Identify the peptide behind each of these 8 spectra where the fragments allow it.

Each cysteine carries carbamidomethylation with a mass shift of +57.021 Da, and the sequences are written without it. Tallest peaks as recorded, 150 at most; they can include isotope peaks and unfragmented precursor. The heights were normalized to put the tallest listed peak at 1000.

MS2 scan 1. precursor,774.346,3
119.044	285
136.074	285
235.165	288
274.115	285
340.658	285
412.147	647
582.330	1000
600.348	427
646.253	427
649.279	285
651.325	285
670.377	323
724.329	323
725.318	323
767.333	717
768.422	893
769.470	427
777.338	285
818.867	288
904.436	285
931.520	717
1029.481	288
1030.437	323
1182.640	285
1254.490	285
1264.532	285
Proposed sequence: SADSSYLAGPDDIYVS[+79.9663]PSQIR
Confidence: 0.85
Modifications: phosphorylation on S16
Calculated monoisotopic mass: 2320.0260 Da
Matched intensity: 40%
Measured neutral mass: 2320.016 Da
Annotated peaks: 136.074 (imm Y); 582.330 (y(5)-H2O); 600.348 (y(5)); 724.329 (b(7)); 767.333 (y(6)); 768.422 (y(7)-H3PO4); 777.338 (b(8)-H2O); 1029.481 (y(8))

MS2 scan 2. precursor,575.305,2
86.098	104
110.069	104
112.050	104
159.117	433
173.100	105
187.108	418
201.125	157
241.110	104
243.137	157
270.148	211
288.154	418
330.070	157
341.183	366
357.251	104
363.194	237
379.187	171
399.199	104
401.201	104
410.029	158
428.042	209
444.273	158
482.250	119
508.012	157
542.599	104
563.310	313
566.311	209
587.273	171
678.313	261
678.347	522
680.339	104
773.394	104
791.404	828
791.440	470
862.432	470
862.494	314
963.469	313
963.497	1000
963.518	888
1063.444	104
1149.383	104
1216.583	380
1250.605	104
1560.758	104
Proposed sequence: SVTAIDISSEK
Confidence: 0.99
Modifications: none
Calculated monoisotopic mass: 1148.5925 Da
Matched intensity: 38%
Measured neutral mass: 1148.595 Da
Annotated peaks: 86.098 (imm L/I); 187.108 (b(2)); 270.148 (b(3)-H2O); 288.154 (b(3)); 341.183 (b(4)-H2O); 363.194 (y(3)); 401.201 (TAID internal); 482.250 (y(9)++); 563.310 (y(5)); 773.394 (y(7)-H2O); 791.404 (y(7)); 963.497 (y(9))

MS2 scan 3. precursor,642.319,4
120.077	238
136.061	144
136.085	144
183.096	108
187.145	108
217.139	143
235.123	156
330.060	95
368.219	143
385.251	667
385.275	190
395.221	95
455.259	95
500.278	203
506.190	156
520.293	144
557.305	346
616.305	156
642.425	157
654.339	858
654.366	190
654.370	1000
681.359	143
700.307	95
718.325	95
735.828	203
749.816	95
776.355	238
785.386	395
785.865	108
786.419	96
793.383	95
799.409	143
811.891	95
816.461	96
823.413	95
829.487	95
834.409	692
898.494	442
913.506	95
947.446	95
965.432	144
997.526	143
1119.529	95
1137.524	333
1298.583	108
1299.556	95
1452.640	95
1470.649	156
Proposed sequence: ATPHINAEMGDFADVVLMPGDPLR
Confidence: 0.90
Modifications: none
Calculated monoisotopic mass: 2565.2356 Da
Matched intensity: 40%
Measured neutral mass: 2565.247 Da
Annotated peaks: 385.251 (y(3)); 500.278 (y(4)); 520.293 (b(5)); 557.305 (y(5)); 654.366 (y(6)); 735.828 (b(14)++); 776.355 (b(15)-H2O++); 785.386 (y(7)); 834.409 (b(8)); 898.494 (y(8)); 947.446 (b(9)-H2O); 965.432 (b(9)); 1452.640 (b(14)-H2O); 1470.649 (b(14))

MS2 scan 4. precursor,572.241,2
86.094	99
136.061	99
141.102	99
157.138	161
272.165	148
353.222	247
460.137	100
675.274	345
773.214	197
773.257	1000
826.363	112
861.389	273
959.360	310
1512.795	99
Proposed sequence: ALSVPCSDS[+79.9663]K
Confidence: 0.50
Close rivals: ALSVPCS[+79.9663]DSK (0.40)
The doubt is over which residue is modified.
Measured neutral mass: 1142.467 Da
Annotated peaks (top candidate): 86.094 (imm L/I); 272.165 (b(3)); 353.222 (b(4)-H2O); 675.274 (y(6)-H3PO4); 773.257 (y(6)); 861.389 (y(8)-H3PO4); 959.360 (y(8))

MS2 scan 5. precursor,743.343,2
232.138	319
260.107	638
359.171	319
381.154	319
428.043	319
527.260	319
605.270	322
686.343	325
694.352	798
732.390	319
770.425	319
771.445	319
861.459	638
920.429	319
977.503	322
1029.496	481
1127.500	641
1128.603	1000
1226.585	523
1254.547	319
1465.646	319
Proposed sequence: MQVS[+79.9663]VETTQGLGR
Confidence: 0.80
Close rivals: MQVSVET[+79.9663]TQGLGR (0.05)
The doubt is over which residue is modified.
Measured neutral mass: 1484.671 Da
Annotated peaks (top candidate): 232.138 (y(2)); 260.107 (b(2)); 359.171 (b(3)); 527.260 (b(5)-H3PO4); 605.270 (y(11)-NH3++); 694.352 (prec-H3PO4++); 732.390 (y(7)); 861.459 (y(8)); 1127.500 (y(10)); 1128.603 (y(11)-H3PO4); 1226.585 (y(11)); 1254.547 (b(11))

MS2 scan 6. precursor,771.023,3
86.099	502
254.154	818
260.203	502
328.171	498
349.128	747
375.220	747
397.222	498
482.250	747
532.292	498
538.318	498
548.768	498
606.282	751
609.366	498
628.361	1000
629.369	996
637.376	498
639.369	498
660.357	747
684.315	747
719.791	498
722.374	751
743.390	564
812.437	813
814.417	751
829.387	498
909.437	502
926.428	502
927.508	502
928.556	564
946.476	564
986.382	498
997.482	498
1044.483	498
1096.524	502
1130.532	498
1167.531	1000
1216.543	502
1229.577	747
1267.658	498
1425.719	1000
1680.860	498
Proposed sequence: IAAGDTS[+79.9663]NLGDTSTLADPGVVEK
Confidence: 0.15
Close rivals: IAAGDTSNLGDTS[+79.9663]TLADPGVVEK (0.15); IAAGDTSNLGDT[+79.9663]STLADPGVVEK (0.15); IAAGDT[+79.9663]SNLGDTSTLADPGVVEK (0.05)
The doubt is over which residue is modified.
Measured neutral mass: 2310.047 Da
Annotated peaks (top candidate): 375.220 (y(3)); 628.361 (y(6)); 743.390 (y(7)); 814.417 (y(8)); 927.508 (y(9))

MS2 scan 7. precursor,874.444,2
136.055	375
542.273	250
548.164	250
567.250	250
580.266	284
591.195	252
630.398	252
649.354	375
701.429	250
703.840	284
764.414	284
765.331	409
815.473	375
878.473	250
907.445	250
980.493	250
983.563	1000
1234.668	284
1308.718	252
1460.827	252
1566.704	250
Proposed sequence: DLLGAT[+79.9663]NPANALAGTLR
Confidence: 0.90
Modifications: phosphorylation on T6
Calculated monoisotopic mass: 1746.8666 Da
Matched intensity: 42%
Measured neutral mass: 1746.873 Da
Annotated peaks: 630.398 (y(6)); 701.429 (y(7)); 703.840 (y(14)++); 765.331 (b(7)); 815.473 (y(8)); 983.563 (y(10)); 1308.718 (y(14)-H3PO4)

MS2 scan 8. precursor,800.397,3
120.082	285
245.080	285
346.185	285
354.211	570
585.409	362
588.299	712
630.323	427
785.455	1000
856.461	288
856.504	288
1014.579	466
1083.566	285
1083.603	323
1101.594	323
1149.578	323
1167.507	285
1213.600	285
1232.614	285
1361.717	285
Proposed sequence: ESLYLADEVFMSGTAAEITPVR
Confidence: 0.60
Measured neutral mass: 2398.169 Da
Annotated peaks: 120.082 (imm F); 354.211 (y(3)-NH3); 588.299 (b(5)-H2O); 785.455 (y(7)); 856.504 (y(8)); 1083.566 (y(11)-H2O); 1101.594 (y(11)); 1232.614 (y(12))

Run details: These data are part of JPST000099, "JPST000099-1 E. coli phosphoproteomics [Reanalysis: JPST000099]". Species: Escherichia coli. Protein cleavage by trypsin. These spectra were measured on TripleTOF 5600.